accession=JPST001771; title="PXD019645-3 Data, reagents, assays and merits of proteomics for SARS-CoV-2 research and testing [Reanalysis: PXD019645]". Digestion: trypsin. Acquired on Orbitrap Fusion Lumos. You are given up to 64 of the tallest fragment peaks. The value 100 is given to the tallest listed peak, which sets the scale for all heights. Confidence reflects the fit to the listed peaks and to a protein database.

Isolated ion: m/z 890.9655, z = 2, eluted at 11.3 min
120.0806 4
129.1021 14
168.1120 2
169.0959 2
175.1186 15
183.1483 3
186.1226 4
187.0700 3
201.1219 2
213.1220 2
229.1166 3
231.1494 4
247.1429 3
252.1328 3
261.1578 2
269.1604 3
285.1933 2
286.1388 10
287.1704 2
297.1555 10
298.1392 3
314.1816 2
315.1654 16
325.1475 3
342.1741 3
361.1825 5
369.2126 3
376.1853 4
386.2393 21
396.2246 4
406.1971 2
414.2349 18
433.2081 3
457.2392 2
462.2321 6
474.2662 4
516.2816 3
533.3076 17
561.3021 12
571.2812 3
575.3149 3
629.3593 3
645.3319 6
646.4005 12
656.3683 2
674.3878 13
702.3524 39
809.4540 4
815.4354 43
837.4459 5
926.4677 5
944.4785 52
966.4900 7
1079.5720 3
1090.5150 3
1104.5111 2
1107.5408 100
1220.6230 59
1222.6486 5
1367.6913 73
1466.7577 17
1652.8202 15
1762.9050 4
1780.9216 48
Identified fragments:
175.12: y1
361.18: y3
474.27: y4
645.33: y6
702.35: y7
815.44: y8
944.48: y9
1107.54: y10
1220.62: y11
1367.69: y12
1466.76: y13
1652.82: y15
186.12: b2
315.17: b3
414.23: b4
561.30: b5
674.39: b6
837.45: b7
966.49: b8
1079.57: b9
457.24: y4-NH3
571.28: y5-NH3
926.47: y9-H2O
1090.52: y10-NH3
168.11: b2-H2O
169.10: b2-NH3
297.16: b3-H2O
298.14: b3-NH3
396.22: b4-H2O
287.17: a3
386.24: a4
533.31: a5
809.45: a7
1780.92: parent
187.07: internal-GE
201.12: internal-EV-CO
229.12: internal-EV
247.14: internal-VF
261.16: internal-FL
286.14: internal-GEV
342.17: internal-IGGN
376.19: internal-EVF
406.20: internal-LYE
433.21: internal-GEVF
120.08: Imm-F
Candidates:
#1 KGEVFLYEIGGNIGER: very high, 99%
Error: +0.5 ppm
Explained intensity: 89%
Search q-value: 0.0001
Measured neutral mass: 1779.916 Da
Order taken from the database: G11-N12, G14-E15